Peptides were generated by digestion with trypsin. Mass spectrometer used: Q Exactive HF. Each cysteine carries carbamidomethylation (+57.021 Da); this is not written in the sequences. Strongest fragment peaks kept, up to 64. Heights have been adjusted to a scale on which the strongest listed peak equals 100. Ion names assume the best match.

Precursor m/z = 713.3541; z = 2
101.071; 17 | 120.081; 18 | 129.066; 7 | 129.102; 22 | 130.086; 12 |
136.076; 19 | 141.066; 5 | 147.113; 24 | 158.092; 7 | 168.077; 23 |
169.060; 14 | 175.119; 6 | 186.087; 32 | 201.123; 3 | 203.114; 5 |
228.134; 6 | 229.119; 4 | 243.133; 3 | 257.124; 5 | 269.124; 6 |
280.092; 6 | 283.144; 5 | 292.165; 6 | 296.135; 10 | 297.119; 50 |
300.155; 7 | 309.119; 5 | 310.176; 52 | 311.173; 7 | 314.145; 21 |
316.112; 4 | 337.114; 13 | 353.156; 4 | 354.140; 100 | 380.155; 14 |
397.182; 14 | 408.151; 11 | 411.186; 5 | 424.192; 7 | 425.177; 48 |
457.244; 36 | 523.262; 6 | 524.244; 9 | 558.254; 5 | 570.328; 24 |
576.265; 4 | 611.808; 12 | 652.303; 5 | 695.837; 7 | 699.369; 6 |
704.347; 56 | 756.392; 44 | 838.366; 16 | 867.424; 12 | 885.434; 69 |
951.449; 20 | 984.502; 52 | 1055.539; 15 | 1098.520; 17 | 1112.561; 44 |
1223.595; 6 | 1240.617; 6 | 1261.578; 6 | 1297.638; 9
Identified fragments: a1 (101.07) | Imm-F (120.08) | int GA (129.07) | y1-H2O (129.10) | y1-NH3 (130.09) | Imm-Y (136.08) | y1 (147.11) | a2 (158.09) | b2-H2O (168.08) | b2-NH3 (169.06) | b2 (186.09) | int VE-CO (201.12) | int GAV (228.13) | int VE (229.12) | int EL (243.13) | int QGA (257.12) | y2-H2O (292.17) | b3-H2O (296.14) | b3-NH3 (297.12) | int AVE (300.16) | y2 (310.18) | b3 (314.15) | int EGE (316.11) | b4-H2O (353.16) | b4-NH3 (354.14) | b5-H2O (424.19) | b5-NH3 (425.18) | y3 (457.24) | b6-H2O (523.26) | b6-NH3 (524.24) | y4 (570.33) | y11-H2O++ (611.81) | b7-H2O (652.30) | y5 (699.37) | p-H2O++ (704.35) | y6 (756.39) | b9-H2O (838.37) | y7-H2O (867.42) | y7 (885.43) | b10-H2O (951.45) | y8 (984.50) | y9 (1055.54) | b11-H2O (1098.52) | y10 (1112.56) | y11-NH3 (1223.60) | y11 (1240.62) | b12-H2O (1261.58) | y12 (1297.64)
Proposed sequence: QGQGAVEGELFYK
Conf.: 99%
Error: +0.0 ppm; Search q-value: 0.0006; Cleavage: one end was not made by the enzyme; Residues the ladder does not order: none